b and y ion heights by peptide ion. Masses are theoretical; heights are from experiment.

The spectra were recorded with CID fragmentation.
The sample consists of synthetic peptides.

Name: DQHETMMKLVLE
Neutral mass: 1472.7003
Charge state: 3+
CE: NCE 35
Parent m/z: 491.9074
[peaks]
663.831/100 [b11²⁺]  607.289/36 [b10²⁺]  873.323/15 [b7]  732.432/12 [y6]  148.060/11 [y1]  261.145/10 [y2]  557.755/7 [b9²⁺]  366.720/6 [y6²⁺]  371.645/6 [b6²⁺]  601.392/6 [y5]
482.764/5 [y8²⁺]  611.242/5 [b5]  742.282/5 [b6]  437.165/4 [b7²⁺]  473.297/4 [y4]  432.240/3 [y7²⁺]  615.815/3 [y10²⁺]  306.125/2 [b5²⁺]  360.213/2 [y3]  501.213/1 [b8²⁺]
510.194/1 [b4]  863.473/1 [y7]

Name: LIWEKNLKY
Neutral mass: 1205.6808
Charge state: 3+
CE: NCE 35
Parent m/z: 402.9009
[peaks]
490.764/100 [y7²⁺]  227.175/8 [b2]  547.306/7 [y8²⁺]  182.081/3 [y1]

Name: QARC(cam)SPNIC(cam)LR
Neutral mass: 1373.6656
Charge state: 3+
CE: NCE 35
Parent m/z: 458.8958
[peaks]
448.234/100 [y3]  386.710/62 [y6²⁺]  561.318/38 [y4]  603.267/38 [b5]  288.203/23 [y2]  407.685/23 [b7²⁺]  588.292/15 [y9²⁺]  675.361/15 [y5]  175.119/8 [y1]  430.226/8 [y7²⁺]
623.811/8 [y10²⁺]  772.413/8 [y6]

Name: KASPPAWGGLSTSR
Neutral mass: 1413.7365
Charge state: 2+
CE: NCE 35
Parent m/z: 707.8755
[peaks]
564.793/100 [y11²⁺]  1128.580/24 [y11]  1031.527/19 [y10]  677.358/17 [y7]  863.437/11 [y8]  1215.612/11 [y12]  516.267/8 [y10²⁺]  1286.649/8 [y13]  608.309/7 [y12²⁺]  934.474/5 [y9]
620.336/4 [y6]  738.393/3 [b7]  287.171/2 [b3]  450.231/2 [y4]  552.314/2 [b6]  577.304/2 [b12²⁺]  643.828/2 [y13²⁺]  965.520/1 [b10]

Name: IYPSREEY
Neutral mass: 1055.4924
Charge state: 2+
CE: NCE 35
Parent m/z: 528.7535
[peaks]
780.352/100 [y6]  390.680/92 [y6²⁺]  277.155/32 [b2]  438.217/12 [b7²⁺]  472.211/5 [y7²⁺]  875.426/5 [b7]  182.081/4 [y1]  683.299/1 [y5]

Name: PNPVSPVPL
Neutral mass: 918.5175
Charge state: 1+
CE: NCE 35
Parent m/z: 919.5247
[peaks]
691.377/100 [b7]  708.429/69 [y7]  495.256/29 [b5]  408.224/16 [b4]  512.308/16 [y5]  425.276/12 [y4]  788.430/10 [b8]  592.309/5 [b6]  309.156/2 [b3]  822.472/2 [y8]

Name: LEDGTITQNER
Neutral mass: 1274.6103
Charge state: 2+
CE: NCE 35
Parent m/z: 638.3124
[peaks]
647.311/100 [y5]  629.314/78 [b6]  1033.491/62 [y9]  760.395/50 [y6]  546.263/24 [y4]  918.464/21 [y8]  418.204/17 [y3]  243.134/12 [b2]  861.442/11 [y7]  358.161/10 [b3]
517.249/10 [y9²⁺]  516.230/9 [b5]  581.770/6 [y10²⁺]  858.420/5 [b8]  304.162/4 [y2]  730.362/4 [b7]  415.182/3 [b4]  972.463/2 [b9]  1101.506/2 [b10]  1162.533/2 [y10]

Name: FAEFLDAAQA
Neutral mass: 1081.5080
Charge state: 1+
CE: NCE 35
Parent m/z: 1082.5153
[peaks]
993.468/100 [b9]  865.409/92 [b8]  794.372/28 [b7]  723.335/11 [b6]  608.308/6 [b5]  864.410/5 [y8]  735.367/3 [y7]  475.215/2 [y5]  495.224/2 [b4]  588.299/2 [y6]
348.155/1 [b3]

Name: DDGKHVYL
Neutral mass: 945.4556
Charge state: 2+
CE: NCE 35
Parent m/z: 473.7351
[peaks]
408.188/100 [b7²⁺]  652.305/77 [b6]  394.234/69 [y3]  358.708/66 [y6²⁺]  416.178/57 [b4]  295.165/49 [y2]  815.368/22 [b7]  716.409/19 [y6]  531.293/16 [y4]  231.061/13 [b2]
326.656/9 [b6²⁺]  553.237/6 [b5]  288.083/2 [b3]  659.388/2 [y5]  277.122/1 [b5²⁺]  330.197/1 [y5²⁺]

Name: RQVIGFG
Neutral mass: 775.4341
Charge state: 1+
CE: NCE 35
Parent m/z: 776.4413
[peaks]
701.409/100 [b6]  554.341/21 [b5]  285.167/19 [b2]  384.235/18 [b3]  497.319/15 [b4]  393.213/13 [y4]